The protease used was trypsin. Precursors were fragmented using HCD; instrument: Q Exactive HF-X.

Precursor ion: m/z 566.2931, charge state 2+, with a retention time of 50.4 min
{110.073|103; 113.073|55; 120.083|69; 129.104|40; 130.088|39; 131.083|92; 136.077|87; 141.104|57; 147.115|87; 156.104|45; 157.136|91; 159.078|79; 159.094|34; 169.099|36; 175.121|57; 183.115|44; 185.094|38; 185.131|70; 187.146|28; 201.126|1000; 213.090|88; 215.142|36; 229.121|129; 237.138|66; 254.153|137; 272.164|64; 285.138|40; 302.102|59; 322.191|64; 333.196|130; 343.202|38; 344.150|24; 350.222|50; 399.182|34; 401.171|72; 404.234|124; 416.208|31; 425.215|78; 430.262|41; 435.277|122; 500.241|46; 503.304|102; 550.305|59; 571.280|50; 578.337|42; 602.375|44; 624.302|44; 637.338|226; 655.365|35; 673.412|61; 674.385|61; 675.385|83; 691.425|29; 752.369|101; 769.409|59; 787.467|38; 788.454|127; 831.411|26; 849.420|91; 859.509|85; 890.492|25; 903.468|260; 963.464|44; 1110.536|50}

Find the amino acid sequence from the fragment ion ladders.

For precursor m/z 566.2931 and charge 2+: neutral mass 1130.572 Da.

y ladder (C-terminus first), start = water + proton (19.018):
y1 147.115: +128.097 = K
y2 333.196: +186.081 = W
y3 404.234: +71.038 = A
y4 503.304: +99.070 = V
y5 602.375: +99.071 = V
y6 673.412: +71.037 = A
y8 903.468: +230.056 = perhaps D + D
Remaining mass between the last y ion and MH+: 228.11 = tentatively D + L/I, or E + V, or M + P, order unknown

For the b series, read from the N-terminus and start from a proton (1.007):
b2 229.121: +228.114 = tentatively D + L/I, or E + V, order unknown
b3 344.150: +115.029 = D

Between the cleavages of b 344.150 and y 673.412, by the precursor mass: 115.02 = D

That gives [228.114]DDAVVAWK; these steps do not settle the rest.

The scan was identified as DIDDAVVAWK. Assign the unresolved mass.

228.114 = DI (calculated 228.111)
Peptide mass: 1130.561 Da (calculated).

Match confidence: 99%
Labelled peaks: y1-H2O = 129.104, y1-NH3 = 130.088, y1 = 147.115, immonium W = 159.094, a2 = 201.126, b2 = 229.121, internal DDA = 302.102, y2 = 333.196, b3 = 344.150, internal DDAV = 401.171, y3 = 404.234, y4 = 503.304, y5 = 602.375, y6 = 673.412, y8 = 903.468
Probable second peptide in the scan: GTLAIGEELVK [z=2] - b2 = 159.078, b3 = 272.164, b4 = 343.202, y6 = 674.385, y7 = 787.467